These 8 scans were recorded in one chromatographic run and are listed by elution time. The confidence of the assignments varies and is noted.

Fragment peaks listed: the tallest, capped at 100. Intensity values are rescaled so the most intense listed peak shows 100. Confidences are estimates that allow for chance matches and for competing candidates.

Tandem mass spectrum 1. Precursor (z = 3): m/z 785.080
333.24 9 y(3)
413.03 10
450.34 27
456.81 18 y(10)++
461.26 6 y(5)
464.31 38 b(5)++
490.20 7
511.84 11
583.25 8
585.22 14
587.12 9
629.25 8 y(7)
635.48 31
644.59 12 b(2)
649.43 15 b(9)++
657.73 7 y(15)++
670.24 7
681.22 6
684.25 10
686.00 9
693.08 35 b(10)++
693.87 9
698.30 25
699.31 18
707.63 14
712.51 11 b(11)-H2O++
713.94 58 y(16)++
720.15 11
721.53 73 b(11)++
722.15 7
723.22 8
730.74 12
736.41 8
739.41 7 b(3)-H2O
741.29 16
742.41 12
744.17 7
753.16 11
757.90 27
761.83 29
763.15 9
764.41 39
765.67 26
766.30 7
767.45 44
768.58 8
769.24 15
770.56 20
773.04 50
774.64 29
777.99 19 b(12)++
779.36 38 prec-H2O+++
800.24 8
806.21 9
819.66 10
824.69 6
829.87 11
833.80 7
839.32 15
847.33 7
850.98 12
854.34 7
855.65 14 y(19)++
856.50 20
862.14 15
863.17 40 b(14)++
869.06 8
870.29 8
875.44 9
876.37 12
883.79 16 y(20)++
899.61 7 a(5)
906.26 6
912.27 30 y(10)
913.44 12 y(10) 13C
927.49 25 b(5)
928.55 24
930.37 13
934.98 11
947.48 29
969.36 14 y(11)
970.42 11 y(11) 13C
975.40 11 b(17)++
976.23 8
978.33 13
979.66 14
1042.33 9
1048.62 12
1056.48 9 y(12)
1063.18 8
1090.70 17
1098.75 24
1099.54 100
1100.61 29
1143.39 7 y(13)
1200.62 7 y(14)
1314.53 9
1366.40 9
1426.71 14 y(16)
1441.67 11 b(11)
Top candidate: [+229.1629]-K[+229.1629]GP[+15.9949]P[+15.9949]GP[+15.9949]P[+15.9949]GSSGP[+15.9949]P[+15.9949]GPAGATGR
How sure: very likely
Lower-ranked matches: none close
Modifications: a TMT 6/10/11-plex tag on the N-terminus, a TMT 6/10/11-plex tag on K1, oxidation on P3, oxidation on P4, oxidation on P6, oxidation on P7, oxidation on P12 and oxidation on P13 | Matched intensity: 34%

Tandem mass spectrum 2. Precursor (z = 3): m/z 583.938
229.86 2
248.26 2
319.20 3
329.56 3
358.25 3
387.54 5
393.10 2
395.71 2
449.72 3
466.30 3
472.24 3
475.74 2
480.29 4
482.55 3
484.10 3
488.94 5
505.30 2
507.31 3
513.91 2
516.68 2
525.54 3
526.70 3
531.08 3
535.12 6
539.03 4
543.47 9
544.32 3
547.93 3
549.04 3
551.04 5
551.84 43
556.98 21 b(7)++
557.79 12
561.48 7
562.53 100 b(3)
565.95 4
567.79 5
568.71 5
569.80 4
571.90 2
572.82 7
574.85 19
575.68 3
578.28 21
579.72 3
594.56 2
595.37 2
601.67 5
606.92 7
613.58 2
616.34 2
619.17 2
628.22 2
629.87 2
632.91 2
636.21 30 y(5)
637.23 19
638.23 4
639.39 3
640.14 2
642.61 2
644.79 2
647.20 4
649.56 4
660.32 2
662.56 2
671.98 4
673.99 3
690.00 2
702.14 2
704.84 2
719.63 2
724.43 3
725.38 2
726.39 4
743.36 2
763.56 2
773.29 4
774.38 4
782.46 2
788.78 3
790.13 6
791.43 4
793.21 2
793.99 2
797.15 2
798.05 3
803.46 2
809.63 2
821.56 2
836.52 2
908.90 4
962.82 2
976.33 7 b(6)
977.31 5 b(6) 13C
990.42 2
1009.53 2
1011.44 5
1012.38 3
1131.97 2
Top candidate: [+229.1629]-AM[+15.9949]NNNWHPGC[+57.0215]FR at M+1
How sure: very likely
Lower-ranked matches: none close
Modifications: a TMT 6/10/11-plex tag on the N-terminus, oxidation on M2 and carbamidomethylation on C10 | Matched intensity: 29%

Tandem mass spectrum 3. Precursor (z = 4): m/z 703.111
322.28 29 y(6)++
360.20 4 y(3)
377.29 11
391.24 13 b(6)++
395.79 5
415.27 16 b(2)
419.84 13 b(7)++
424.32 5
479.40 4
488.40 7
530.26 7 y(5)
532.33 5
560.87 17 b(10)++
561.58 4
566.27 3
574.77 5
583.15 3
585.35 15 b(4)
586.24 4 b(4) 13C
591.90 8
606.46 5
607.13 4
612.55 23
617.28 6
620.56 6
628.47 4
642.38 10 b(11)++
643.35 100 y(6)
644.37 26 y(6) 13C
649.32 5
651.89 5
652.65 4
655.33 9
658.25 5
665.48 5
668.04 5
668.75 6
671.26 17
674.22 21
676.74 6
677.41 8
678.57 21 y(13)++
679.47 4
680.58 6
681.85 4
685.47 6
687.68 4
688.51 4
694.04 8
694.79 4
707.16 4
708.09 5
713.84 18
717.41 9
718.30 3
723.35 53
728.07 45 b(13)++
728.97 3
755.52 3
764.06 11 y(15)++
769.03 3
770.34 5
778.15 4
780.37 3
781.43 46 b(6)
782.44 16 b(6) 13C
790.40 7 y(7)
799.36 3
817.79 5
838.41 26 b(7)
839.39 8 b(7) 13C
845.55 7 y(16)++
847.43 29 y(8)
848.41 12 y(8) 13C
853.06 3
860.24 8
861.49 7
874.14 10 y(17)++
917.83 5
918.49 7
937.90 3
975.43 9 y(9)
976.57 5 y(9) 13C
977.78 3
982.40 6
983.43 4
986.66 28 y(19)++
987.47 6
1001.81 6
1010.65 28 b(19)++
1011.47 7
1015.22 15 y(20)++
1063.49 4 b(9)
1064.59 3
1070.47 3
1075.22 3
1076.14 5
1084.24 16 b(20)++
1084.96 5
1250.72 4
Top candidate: [+229.1629]-GQP[+15.9949]GPVGPQGYNGPP[+15.9949]GLQGFP[+15.9949]GLQGR
How sure: likely
Lower-ranked matches: none close

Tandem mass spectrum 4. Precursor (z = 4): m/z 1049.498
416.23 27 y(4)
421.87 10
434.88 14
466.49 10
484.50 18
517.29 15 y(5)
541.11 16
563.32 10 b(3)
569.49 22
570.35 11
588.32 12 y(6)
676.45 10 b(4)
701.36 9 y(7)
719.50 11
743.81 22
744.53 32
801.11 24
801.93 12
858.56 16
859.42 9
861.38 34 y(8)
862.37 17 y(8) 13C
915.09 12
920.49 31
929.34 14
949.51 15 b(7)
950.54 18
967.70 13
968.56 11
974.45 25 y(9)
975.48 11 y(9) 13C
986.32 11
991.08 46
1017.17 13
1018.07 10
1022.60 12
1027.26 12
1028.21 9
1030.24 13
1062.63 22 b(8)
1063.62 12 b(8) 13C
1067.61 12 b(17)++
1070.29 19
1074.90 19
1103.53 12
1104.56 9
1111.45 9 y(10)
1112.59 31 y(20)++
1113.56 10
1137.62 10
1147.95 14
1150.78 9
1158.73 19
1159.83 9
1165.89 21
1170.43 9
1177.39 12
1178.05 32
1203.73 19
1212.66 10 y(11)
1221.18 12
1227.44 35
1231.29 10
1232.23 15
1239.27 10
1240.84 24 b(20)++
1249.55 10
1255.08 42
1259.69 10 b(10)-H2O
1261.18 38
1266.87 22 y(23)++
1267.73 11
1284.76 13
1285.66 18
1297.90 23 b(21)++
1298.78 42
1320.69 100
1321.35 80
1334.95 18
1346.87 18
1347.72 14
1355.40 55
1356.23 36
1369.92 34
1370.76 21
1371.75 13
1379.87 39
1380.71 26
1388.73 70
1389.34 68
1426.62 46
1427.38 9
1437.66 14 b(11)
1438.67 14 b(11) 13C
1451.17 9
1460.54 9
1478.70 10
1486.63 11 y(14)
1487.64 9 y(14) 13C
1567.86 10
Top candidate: [+229.1629]-LYGITTALSQC[+57.0215]PQGHNYC[+57.0215]SVNNGGC[+57.0215]THLC[+57.0215]LATPGSR at M+1
How sure: toss-up
Lower-ranked matches: [+229.1629]-LYGITTALSQC[+57.0215]PQGHNYC[+57.0215]SVNN[+0.9840]GGC[+57.0215]THLC[+57.0215]LATPGSR (long shot); [+229.1629]-LYGITTALSQC[+57.0215]PQGHN[+0.9840]YC[+57.0215]SVNNGGC[+57.0215]THLC[+57.0215]LATPGSR (long shot)

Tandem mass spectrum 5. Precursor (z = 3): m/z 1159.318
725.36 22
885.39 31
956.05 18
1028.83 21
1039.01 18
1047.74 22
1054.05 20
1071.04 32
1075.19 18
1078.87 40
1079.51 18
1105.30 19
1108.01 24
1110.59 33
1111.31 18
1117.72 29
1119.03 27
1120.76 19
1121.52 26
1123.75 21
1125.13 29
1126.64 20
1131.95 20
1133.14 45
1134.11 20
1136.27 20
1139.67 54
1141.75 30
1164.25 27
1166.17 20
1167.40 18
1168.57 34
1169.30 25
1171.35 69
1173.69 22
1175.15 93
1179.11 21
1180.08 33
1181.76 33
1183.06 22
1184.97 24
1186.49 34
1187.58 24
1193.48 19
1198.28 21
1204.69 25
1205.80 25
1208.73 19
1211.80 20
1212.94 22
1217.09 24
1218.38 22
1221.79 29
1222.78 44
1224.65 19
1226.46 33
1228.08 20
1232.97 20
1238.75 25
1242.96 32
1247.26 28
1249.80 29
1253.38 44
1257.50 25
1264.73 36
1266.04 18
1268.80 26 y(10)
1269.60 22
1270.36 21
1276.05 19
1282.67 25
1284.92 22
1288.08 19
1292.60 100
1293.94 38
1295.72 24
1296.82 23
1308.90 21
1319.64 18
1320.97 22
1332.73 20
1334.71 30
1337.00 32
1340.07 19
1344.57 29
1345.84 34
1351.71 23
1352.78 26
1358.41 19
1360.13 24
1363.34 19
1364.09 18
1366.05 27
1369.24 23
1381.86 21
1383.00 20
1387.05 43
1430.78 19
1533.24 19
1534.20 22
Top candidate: [+229.1629]-LLDPTSSRLGPLLDILADSRHLWSPFGLR at M+1
How sure: long shot
Lower-ranked matches: [+229.1629]-GLLAQGLRPESPPPAGPLLNGAPAGESPQPK[+229.1629] at M+1 (long shot)

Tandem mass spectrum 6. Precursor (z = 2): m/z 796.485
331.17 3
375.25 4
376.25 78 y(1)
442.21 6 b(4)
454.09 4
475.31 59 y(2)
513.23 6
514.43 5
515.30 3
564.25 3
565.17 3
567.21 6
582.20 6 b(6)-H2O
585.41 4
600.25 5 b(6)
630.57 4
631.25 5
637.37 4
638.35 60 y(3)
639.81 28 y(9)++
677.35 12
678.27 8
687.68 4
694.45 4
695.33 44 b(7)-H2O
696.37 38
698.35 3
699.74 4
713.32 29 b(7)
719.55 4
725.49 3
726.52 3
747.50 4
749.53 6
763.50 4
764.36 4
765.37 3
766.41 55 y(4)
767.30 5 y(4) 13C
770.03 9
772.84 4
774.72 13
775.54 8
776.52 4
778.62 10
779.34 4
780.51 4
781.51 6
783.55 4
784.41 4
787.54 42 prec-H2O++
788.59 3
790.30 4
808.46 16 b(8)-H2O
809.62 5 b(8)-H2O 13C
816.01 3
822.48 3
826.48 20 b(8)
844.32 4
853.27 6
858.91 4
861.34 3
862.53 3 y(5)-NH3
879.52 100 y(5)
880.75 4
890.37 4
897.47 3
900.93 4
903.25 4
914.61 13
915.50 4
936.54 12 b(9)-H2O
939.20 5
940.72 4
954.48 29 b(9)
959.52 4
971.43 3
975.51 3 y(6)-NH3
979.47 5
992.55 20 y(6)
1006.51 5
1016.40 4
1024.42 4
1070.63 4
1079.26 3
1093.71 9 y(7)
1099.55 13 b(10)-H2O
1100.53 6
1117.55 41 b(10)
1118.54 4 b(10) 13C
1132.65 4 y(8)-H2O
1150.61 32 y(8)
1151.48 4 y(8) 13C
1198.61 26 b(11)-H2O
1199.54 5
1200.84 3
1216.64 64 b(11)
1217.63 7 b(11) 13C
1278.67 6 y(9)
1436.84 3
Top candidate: SLLQGTILQYVK[+229.1629]
How sure: near certain
Lower-ranked matches: none close
Modifications: a TMT 6/10/11-plex tag on K12 | Matched intensity: 70%

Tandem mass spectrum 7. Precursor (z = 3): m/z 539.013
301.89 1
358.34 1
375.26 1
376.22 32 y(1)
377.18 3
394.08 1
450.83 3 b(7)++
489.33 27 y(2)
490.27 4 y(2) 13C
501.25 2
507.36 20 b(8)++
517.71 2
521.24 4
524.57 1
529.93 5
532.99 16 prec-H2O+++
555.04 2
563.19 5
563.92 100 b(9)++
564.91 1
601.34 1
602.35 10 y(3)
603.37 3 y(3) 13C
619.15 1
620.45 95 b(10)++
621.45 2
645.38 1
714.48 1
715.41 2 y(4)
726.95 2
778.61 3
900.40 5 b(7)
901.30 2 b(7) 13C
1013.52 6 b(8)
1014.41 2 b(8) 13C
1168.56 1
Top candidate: [+229.1629]-LNSGLGQ[+0.9840]LILK[+229.1629]
How sure: very likely
Lower-ranked matches: none close
Modifications: a TMT 6/10/11-plex tag on the N-terminus, deamidation on Q7 and a TMT 6/10/11-plex tag on K11 | Matched intensity: 88%

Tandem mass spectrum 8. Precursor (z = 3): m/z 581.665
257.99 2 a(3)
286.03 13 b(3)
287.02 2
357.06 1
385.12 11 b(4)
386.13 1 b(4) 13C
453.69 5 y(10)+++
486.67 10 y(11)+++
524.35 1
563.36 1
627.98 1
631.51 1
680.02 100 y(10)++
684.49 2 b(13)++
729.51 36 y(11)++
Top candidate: DGIVPFLQVFGHGK[+229.1629]
How sure: very likely
Lower-ranked matches: none close
Modifications: a TMT 6/10/11-plex tag on K14 | Matched intensity: 96%

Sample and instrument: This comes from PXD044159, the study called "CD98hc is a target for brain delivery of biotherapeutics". Sample organism: Homo sapiens. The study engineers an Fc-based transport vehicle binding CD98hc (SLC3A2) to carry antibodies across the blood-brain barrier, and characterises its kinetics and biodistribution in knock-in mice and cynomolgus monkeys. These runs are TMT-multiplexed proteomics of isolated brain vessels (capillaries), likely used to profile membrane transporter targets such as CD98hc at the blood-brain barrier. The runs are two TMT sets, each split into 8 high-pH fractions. Proteins were digested with trypsin. Acquired on Orbitrap Fusion with CID. Fragment m/z values are accurate only to about 0.5.